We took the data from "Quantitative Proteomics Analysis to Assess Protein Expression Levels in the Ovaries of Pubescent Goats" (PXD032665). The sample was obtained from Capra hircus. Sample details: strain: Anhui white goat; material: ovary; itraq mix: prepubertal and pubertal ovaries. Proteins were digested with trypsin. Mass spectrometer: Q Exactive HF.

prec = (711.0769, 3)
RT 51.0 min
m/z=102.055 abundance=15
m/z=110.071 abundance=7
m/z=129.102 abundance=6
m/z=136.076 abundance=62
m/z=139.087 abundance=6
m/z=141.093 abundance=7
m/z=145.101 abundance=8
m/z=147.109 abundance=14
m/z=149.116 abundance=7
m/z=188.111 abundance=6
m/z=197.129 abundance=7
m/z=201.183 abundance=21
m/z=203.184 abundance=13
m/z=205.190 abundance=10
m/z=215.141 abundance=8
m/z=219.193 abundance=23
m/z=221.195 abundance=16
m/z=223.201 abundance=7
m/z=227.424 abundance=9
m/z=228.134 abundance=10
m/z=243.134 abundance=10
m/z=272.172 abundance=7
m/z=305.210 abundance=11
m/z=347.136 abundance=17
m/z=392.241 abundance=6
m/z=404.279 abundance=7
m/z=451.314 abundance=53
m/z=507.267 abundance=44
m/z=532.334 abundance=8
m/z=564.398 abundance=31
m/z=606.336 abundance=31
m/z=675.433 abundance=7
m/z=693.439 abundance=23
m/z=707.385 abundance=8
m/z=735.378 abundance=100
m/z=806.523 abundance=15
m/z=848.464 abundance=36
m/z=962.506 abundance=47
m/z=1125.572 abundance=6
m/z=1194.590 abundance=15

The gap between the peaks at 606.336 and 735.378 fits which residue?
Delta = 129.042; match: glutamate (E) (residue mass 129.043).

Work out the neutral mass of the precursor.
2130.209 Da, from (m/z − 1.00728) × 3.

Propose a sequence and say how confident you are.
[iTRAQ8plex]-SDVEINYSLIEIK[iTRAQ8plex], 0.99

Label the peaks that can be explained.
[(735.378, "b(4)"), (136.076, "imm(Y)"), (451.314, "y(1)"), (962.506, "b(6)"), (507.267, "b(2)"), (848.464, "b(5)"), (564.398, "y(2)"), (606.336, "b(3)"), (693.439, "y(3)"), (102.055, "imm(E)"), (806.523, "y(4)"), (1194.590, "b(8)-H2O"), (305.210, "intact tag"), (243.134, "int. EI"), (228.134, "int. IN"), (707.385, "a(4)"), (675.433, "y(3)-H2O"), (392.241, "b(1)"), (1125.572, "b(7)")]

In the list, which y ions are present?
y1, y2, y3 and y4.

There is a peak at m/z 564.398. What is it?
The ion observed at m/z 564.398 is y(2). It represents the last 2 residues (IK), charge 1+.

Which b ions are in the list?
b1, b2, b3, b4, b5, b6 and b7.

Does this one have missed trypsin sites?
Missed cleavages: none.